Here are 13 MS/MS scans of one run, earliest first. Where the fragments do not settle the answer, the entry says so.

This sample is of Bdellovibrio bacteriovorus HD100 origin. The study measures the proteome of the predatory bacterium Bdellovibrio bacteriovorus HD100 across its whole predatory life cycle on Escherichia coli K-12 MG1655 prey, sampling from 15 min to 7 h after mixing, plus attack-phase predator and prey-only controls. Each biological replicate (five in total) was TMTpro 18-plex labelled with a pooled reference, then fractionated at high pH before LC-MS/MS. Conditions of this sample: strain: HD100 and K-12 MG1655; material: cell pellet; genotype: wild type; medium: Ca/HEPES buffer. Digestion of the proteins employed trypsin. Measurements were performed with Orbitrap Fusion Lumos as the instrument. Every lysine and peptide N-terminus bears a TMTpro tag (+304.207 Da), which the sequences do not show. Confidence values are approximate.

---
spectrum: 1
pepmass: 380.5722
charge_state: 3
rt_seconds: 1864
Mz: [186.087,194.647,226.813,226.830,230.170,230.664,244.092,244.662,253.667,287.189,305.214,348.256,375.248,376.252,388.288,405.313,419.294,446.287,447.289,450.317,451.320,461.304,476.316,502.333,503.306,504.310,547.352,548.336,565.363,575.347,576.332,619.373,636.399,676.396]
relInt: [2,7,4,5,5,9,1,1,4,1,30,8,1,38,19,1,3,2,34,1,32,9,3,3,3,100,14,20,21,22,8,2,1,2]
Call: AGAAGGK
Confidence: 45%
Could also be: AGAGAGK 20%
Ions assigned under the best match:
int AGG 186.087
intact tag 305.214
a1 348.256
b1 376.252
y1 451.320
a3 476.316
b3 504.310
y3-H2O 547.352
y3-NH3 548.336
y3 565.363
b4 575.347
y4-NH3 619.373
y4 636.399

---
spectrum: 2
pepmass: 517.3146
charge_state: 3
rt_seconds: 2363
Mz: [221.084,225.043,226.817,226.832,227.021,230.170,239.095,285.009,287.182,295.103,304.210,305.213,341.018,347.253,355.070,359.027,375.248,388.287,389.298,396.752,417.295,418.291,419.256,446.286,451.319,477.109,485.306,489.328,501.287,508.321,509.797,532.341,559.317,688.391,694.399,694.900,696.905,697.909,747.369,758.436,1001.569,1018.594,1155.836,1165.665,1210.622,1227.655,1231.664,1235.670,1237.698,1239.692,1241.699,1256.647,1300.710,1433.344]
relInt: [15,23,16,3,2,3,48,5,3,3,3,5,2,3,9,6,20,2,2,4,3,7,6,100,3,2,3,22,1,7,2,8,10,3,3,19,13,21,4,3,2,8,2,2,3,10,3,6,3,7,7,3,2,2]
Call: NIPEANRK
Confidence: 90%
Ions assigned:
y2^2+ 304.210
intact tag 305.213
y4^2+ 396.752
b1 419.256
y1 451.319
y6-NH3^2+ 501.287
y6^2+ 509.797
b2 532.341
b4 758.436
y6-NH3 1001.569
y6 1018.594

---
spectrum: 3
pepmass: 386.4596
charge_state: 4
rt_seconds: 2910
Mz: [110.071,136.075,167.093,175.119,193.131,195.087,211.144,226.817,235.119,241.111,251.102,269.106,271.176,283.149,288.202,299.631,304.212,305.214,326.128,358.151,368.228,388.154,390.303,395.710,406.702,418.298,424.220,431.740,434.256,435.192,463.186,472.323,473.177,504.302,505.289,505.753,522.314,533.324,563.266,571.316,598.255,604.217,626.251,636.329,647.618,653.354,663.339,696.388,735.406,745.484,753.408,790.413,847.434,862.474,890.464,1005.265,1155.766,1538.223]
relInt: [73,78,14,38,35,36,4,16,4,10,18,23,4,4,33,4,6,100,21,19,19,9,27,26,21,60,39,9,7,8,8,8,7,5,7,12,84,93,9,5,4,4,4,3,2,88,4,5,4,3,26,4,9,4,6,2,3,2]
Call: LDYGHMHPIR
Confidence: 99%
Ions assigned:
Imm-H 110.071
Imm-Y 136.075
int GH-CO 167.093
y1 175.119
y3^2+ 193.131
int GH 195.087
int PI 211.144
int HP 235.119
int HM-CO 241.111
int HM 269.106
y2-NH3 271.176
y7^3+ 283.149
y2 288.202
intact tag 305.214
int GHM 326.128
int YGH 358.151
y3-NH3 368.228
a1 390.303
y6^2+ 395.710
b1 418.298
y7^2+ 424.220
int GHMH 463.186
int DYGH 473.177
y4-H2O 504.302
y4-NH3 505.289
y8^2+ 505.753
y4 522.314
b2 533.324
y9^2+ 563.266
y5-NH3 636.329
y5 653.354
b3 696.388
b4 753.408
y6 790.413
y7 847.434
a5 862.474
b5 890.464

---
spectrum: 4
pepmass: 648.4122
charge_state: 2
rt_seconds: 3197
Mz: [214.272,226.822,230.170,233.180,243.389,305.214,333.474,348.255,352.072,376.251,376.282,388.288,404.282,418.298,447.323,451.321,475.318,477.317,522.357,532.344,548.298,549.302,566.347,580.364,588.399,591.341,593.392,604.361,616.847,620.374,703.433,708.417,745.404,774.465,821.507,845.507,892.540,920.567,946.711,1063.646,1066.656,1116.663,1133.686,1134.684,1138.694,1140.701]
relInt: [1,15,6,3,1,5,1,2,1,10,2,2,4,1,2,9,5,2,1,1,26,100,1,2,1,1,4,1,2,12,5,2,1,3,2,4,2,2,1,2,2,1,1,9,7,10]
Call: AVIDAAK
Confidence: 99%
Ions assigned:
intact tag 305.214
a1 348.255
b1 376.251
a2 447.323
y1 451.321
b2 475.318
y2 522.357
b3 588.399
y3 593.392
b4 703.433
y4 708.417
b5 774.465
y5 821.507
b6 845.507
y6 920.567

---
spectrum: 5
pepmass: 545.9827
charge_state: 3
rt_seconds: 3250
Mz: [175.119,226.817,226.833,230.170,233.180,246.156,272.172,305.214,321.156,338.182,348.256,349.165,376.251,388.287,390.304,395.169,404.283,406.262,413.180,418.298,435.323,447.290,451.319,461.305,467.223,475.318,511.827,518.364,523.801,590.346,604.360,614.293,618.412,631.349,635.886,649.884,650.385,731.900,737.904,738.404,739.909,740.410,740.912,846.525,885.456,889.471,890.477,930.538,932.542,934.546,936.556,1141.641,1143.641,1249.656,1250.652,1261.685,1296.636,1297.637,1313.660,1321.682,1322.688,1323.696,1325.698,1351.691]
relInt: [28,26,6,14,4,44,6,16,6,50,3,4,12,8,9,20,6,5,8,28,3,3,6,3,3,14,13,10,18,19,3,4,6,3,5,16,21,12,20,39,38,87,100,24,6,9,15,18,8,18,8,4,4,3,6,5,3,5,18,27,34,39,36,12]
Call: AVDKFEYR
Confidence: 99%
Ions assigned:
y1 175.119
intact tag 305.214
y2-NH3 321.156
y2 338.182
a1 348.256
b1 376.251
y3 467.223
b2 475.318
b4^2+ 511.827
y5^2+ 523.801
b3 590.346
y4 614.293
b6^2+ 649.884
b6^2+ isotope 650.385

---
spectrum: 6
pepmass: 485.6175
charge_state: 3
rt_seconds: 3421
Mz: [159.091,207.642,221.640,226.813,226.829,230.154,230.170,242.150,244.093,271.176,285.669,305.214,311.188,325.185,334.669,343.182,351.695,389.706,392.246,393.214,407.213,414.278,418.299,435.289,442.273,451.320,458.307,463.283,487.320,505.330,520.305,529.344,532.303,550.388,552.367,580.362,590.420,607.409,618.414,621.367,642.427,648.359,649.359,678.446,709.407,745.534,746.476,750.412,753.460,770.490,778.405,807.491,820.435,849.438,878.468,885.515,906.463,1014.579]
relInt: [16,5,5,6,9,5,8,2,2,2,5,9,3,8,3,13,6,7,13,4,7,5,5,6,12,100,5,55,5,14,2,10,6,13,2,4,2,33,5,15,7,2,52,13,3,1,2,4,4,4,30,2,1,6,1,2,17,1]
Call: HQDQLAGLLR
Confidence: 90%
Ions assigned:
b1^2+ 221.640
y2-NH3 271.176
b2^2+ 285.669
intact tag 305.214
b3-NH3^2+ 334.669
b3^2+ 343.182
b4^2+ 407.213
a1 414.278
b1 442.273
y4 458.307
y5 529.344
y6 642.427
y7-NH3 753.460
y7 770.490
y8 885.515

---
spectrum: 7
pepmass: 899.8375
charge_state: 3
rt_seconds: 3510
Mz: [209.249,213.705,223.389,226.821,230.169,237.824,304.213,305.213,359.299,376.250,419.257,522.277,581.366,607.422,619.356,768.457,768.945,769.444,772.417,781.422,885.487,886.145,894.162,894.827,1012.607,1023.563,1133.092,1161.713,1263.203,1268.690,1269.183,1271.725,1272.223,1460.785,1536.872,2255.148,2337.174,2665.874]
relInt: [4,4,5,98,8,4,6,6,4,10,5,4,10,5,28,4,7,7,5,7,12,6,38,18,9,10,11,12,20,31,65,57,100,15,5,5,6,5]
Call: LRELGVQASSDTIGETERK
Confidence: 90%
Ions assigned:
y2^2+ 304.213
intact tag 305.213
y4^2+ 419.257
y2 607.422
y8^2+ 619.356
b12-H2O^2+ 772.417
b12^2+ 781.422
precursor-NH3^3+ 894.162
y6 1023.563
b11 1460.785

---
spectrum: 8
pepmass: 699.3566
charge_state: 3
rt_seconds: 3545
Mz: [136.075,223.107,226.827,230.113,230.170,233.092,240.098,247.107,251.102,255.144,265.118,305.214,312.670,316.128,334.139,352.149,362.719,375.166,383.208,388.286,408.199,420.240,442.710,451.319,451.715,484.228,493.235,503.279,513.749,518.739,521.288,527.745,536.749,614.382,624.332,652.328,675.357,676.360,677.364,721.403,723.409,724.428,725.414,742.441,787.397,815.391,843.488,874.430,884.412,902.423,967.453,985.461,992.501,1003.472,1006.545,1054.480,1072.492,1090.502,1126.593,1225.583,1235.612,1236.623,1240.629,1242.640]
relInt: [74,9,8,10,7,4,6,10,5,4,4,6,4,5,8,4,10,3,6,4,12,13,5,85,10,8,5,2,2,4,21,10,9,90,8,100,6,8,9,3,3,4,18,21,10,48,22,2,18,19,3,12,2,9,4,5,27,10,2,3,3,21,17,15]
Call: DTMYSTSYTQYK
Confidence: 99%
Ions assigned:
Imm-Y 136.075
int YS-CO 223.107
int TQ 230.113
int YS-H2O 233.092
int YT-H2O 247.107
int YS 251.102
int YT 265.118
intact tag 305.214
int YST-H2O 334.139
int YST 352.149
b1 420.240
y1 451.319
b2-H2O 503.279
b2 521.288
y2 614.382
a3 624.332
b3 652.328
y3-H2O 724.428
y3-NH3 725.414
y3 742.441
a4 787.397
b4 815.391
y4 843.488
a5 874.430
b5-H2O 884.412
b5 902.423
b6-H2O 985.461
b6 1003.472
y5 1006.545
b7-H2O 1072.492
b7 1090.502

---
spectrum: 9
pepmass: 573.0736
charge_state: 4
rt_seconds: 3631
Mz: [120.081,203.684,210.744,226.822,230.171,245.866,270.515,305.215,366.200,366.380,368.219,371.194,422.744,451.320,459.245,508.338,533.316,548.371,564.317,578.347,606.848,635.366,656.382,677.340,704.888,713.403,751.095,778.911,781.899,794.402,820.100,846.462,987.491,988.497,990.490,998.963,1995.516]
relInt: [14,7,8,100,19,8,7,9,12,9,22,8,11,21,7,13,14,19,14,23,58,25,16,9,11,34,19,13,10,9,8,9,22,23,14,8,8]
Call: TTAGTQNVFEISEKR
Confidence: 90%
Ions assigned:
Imm-F 120.081
intact tag 305.215
y6^2+ 533.316
b3 578.347
y7^2+ 606.848
b4 635.366
y8^2+ 656.382
y9-NH3^2+ 704.888
y9^2+ 713.403
b6-H2O 846.462

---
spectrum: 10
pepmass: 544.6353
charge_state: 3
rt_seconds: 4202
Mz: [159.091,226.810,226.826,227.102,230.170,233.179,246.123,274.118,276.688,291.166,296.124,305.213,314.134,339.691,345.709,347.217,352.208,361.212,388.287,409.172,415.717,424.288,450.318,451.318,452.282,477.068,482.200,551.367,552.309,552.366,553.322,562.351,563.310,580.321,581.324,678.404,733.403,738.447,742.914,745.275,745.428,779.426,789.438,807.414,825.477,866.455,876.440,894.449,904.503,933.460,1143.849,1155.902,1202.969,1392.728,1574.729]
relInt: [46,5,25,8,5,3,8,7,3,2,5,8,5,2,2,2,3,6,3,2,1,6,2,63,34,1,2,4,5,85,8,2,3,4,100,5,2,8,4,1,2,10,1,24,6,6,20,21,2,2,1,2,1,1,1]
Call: FEPESWTK
Confidence: 99%
Ions assigned:
Imm-W 159.091
int EP 227.102
int SW-CO 246.123
int SW 274.118
y2^2+ 276.688
int PES-H2O 296.124
intact tag 305.213
int PES 314.134
y3-NH3^2+ 361.212
a1 424.288
y1 451.318
b1 452.282
y2 552.366
b2-H2O 563.310
b2 581.324
y3 738.447
a4 779.426
b4 807.414
y4 825.477
a5 866.455
b5-H2O 876.440
b5 894.449

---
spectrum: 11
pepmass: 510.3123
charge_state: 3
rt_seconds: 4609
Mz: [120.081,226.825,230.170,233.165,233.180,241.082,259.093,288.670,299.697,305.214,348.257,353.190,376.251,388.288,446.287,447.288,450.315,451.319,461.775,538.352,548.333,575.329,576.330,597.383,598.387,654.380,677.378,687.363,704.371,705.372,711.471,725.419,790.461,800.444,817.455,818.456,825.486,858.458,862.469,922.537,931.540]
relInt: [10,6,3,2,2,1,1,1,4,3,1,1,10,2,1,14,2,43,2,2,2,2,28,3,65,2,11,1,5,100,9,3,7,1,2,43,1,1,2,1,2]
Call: AAEELIFK
Confidence: 99%
Ions assigned:
Imm-F 120.081
int EE-H2O 241.082
int EE 259.093
y2^2+ 299.697
intact tag 305.214
a1 348.257
b1 376.251
b2 447.288
y1 451.319
a3 548.333
b3 576.330
y2 598.387
a4 677.378
b4-H2O 687.363
b4 705.372
y3 711.471
a5 790.461
b5-H2O 800.444
b5 818.456
b6 931.540

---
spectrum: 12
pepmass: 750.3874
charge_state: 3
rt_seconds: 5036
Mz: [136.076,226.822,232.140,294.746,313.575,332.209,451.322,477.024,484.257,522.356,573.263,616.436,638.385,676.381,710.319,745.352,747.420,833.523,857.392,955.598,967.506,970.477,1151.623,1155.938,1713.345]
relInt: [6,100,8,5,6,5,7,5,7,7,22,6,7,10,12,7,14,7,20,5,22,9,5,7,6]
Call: ELEAYGIAQIFHPEDGR
Confidence: 99%
Ions assigned:
Imm-Y 136.076
y2 232.140
y5 573.263
b3 676.381
y6 710.319
b4 747.420
y7 857.392
b6 967.506
y8 970.477
b8 1151.623

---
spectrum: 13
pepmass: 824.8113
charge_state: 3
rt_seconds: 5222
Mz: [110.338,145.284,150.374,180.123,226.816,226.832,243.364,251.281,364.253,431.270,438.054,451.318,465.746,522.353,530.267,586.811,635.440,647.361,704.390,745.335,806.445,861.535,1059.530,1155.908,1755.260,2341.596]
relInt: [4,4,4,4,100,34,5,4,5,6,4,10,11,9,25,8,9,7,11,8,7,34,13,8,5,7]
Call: GSPTGPEEILINVPELAK
Confidence: 90%
Ions assigned:
y5^2+ 431.270
y1 451.318
y2 522.353
y3 635.440
b4 647.361
b5 704.390
y5 861.535
b8 1059.530